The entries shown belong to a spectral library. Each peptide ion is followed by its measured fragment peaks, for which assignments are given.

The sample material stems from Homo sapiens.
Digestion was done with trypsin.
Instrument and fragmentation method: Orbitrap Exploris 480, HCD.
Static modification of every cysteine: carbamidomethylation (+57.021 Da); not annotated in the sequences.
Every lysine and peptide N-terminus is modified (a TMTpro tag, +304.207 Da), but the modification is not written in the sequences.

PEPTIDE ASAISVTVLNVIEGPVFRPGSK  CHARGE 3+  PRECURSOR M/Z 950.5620
110.071	30	?
120.081	84	immonium F
136.076	48	?
138.055	56	?
175.118	29	?
201.123	26	int(IS)
230.170	64	?
233.180	36	?
305.214	67	cleaved tag
323.225	43	?
376.251	83	b1
388.288	27	?
451.319	68	y1
458.774	71	?
463.283	54	b2
467.779	51	?
508.308	85	?
534.319	83	b3
624.872	61	y9^2+
647.404	100	b4
692.426	51	y4
716.424	27	b5-18
734.435	67	b5
833.504	49	b6
852.439	71	?
909.535	28	?
916.543	40	b7-18
934.551	57	b7
945.223	27	?
1016.614	26	?
1191.716	33	y8
1248.738	72	y9
1345.275	46	?
1347.781	79	?
1377.781	68	y10
1490.863	53	y11
1491.866	80	y11 isotope
1590.943	25	?
1704.977	52	?
1818.059	40	?
Reliability: very strong, 99%

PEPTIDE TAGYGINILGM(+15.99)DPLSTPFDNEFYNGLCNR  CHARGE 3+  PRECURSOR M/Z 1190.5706
120.081	24	immonium F
138.055	87	?
168.065	23	?
175.119	16	y1
183.149	16	?
186.076	18	?
200.139	13	?
204.086	35	?
228.134	11	?
230.170	10	?
274.092	12	?
305.214	12	cleaved tag
323.224	17	?
366.139	11	?
406.262	15	b1
433.175	11	int(LGM(+15.99)D)
440.282	11	?
449.191	13	y3
451.319	18	?
505.331	17	?
576.366	37	?
619.296	17	y5
647.404	100	?
697.384	11	b4
733.339	19	y6
754.402	16	b5
831.491	11	?
839.494	11	a6
867.488	29	b6
896.404	21	y7
902.562	11	?
930.557	29	?
981.531	30	b7
1043.470	21	y8
1077.627	57	?
1094.618	27	b8
1207.698	18	b9
1286.557	25	y10
1645.705	38	y13
1646.705	49	y13 isotope
Reliability: very strong, 99%

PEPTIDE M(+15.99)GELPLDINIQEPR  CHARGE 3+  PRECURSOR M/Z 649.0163
120.081	46	?
136.076	8	?
175.119	22	y1
183.149	38	int(LP-28)
187.071	9	int(GE)
201.123	10	?
211.144	13	int(LP)
230.170	15	?
255.145	14	y2-17
272.171	53	y2
305.214	23	cleaved tag
323.225	19	?
326.171	60	int(PLD)
418.297	8	?
451.319	27	?
452.249	16	b1
509.270	16	b2
529.272	26	y4
546.320	8	?
548.372	9	?
574.314	36	b3-64
610.316	11	a3
638.313	85	b3
642.356	23	y5
659.404	9	?
687.398	26	b4-64
723.403	17	a4
734.399	9	?
751.397	100	b4
756.398	43	y6
762.393	8	?
767.368	9	?
869.481	30	y7
984.509	49	y8
1012.562	8	b7-64
1037.451	12	?
1076.562	11	b7
1097.593	18	y9
1137.641	7	?
1194.646	27	y10
Reliability: very strong, 99%

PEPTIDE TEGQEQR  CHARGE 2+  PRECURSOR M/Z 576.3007
112.087	7	immonium R-17
116.070	5	?
158.092	12	y1-17
175.119	40	y1
186.087	4	?
230.170	8	?
268.140	5	?
269.124	5	?
272.171	8	?
286.151	10	y2-17
303.177	47	y2
305.214	5	cleaved tag
323.224	6	?
406.261	7	b1
535.304	16	b2
567.296	6	parent-18^2+
592.324	8	b3
609.351	5	?
617.299	29	y5
692.389	6	a4
720.383	19	b4
746.342	7	y6
821.432	7	a5
847.390	7	?
849.426	24	b5
922.433	10	?
973.436	13	?
974.435	14	?
976.443	8	?
977.452	9	?
978.448	12	?
979.453	16	?
990.461	53	?
991.461	98	?
994.470	54	?
995.473	66	?
996.477	100	?
1022.468	5	?
1024.471	6	?
1026.476	5	?
Reliability: very strong, 99%

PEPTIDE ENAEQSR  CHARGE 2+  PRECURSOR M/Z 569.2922
110.071	5	?
112.087	9	immonium R-17
158.092	12	y1-17
175.119	36	y1
230.170	5	?
243.590	4	?
245.124	5	y2-17
262.151	5	y2
310.171	4	?
373.181	4	y3-17
390.209	21	y3
406.930	4	?
434.256	6	b1
467.188	4	?
519.250	5	y4
548.300	12	b2
560.290	5	parent-18^2+
590.290	4	y5
591.342	5	a3
619.337	19	b3
687.304	7	y6-17
704.332	16	y6
720.382	4	a4
748.378	20	b4
876.438	7	b5
905.409	5	?
908.420	10	?
959.424	12	?
962.421	5	?
963.430	8	?
964.439	11	?
965.442	16	?
976.444	50	?
977.444	100	?
980.453	40	?
981.459	52	?
982.462	82	?
1007.447	6	?
1009.454	6	?
1162.110	6	?
Reliability: very strong, 99%

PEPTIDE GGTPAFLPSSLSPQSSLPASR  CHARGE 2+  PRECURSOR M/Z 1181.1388
110.071	5	?
120.081	7	immonium F
138.055	62	?
168.065	15	?
175.119	16	y1
204.086	17	?
230.169	18	?
233.180	8	?
274.092	7	?
305.214	16	cleaved tag
323.225	11	?
362.235	7	b1
366.138	6	?
376.251	6	?
413.214	6	y4-17
419.257	12	b2
430.239	22	y4
451.318	8	?
476.278	8	?
492.310	19	a3
520.304	55	b3
543.325	7	y5
626.345	7	?
688.394	26	b5
807.468	13	a6
835.462	43	b6
920.555	7	a7
925.474	5	y9-17
942.499	25	y9
948.546	51	b7
1029.531	16	y10
1172.134	15	parent-18^2+
1229.646	11	y12
1316.678	11	y13
1395.721	9	y14-18
1413.731	100	y14
1526.814	26	y15
1673.877	17	y16
1841.971	27	y18
2200.116	5	?
Reliability: very strong, 99%